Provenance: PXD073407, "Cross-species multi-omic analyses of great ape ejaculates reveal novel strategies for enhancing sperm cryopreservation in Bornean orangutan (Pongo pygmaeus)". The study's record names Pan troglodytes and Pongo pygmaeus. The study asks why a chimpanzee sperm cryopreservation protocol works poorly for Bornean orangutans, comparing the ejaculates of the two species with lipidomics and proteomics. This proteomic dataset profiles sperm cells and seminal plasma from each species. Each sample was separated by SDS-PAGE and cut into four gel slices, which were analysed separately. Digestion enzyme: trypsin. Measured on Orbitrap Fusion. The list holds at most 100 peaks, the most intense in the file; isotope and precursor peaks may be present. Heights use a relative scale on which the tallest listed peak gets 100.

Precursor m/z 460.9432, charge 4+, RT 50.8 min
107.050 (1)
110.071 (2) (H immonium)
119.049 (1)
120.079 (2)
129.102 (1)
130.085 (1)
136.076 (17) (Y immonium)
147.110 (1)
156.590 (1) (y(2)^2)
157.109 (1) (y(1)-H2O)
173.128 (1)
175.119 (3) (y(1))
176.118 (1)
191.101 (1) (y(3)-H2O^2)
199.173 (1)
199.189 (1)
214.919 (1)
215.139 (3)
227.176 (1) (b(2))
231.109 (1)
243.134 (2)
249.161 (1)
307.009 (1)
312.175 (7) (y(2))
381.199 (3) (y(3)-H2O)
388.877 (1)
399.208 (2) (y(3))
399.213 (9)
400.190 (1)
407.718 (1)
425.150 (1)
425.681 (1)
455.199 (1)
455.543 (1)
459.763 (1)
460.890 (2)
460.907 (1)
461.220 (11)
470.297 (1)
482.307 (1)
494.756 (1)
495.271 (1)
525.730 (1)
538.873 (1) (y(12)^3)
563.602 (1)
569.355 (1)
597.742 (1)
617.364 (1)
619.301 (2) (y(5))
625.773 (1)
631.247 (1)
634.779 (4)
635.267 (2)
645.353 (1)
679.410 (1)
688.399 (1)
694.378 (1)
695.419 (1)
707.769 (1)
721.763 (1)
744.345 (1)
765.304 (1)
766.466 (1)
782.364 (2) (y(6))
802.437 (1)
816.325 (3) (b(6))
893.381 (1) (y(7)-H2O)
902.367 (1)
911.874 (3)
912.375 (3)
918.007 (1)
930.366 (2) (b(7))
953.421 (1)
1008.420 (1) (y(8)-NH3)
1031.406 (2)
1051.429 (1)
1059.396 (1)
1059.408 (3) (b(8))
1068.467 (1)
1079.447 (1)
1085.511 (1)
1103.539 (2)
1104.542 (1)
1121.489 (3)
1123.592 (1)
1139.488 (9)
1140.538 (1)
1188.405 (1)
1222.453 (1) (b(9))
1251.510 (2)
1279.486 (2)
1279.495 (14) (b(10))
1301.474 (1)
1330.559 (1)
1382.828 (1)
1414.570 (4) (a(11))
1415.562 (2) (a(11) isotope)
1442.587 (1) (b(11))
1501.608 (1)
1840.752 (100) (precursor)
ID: LISWYDNEYGYSHR plus a potassium ion in place of a proton (+37.956 Da), site not determined
Probability: 90%
Source protein: Glyceraldehyde-3-phosphate dehydrogenase (GAPDHS, H2QG30); Location: 382-395; Measured neutral mass: 1839.744 Da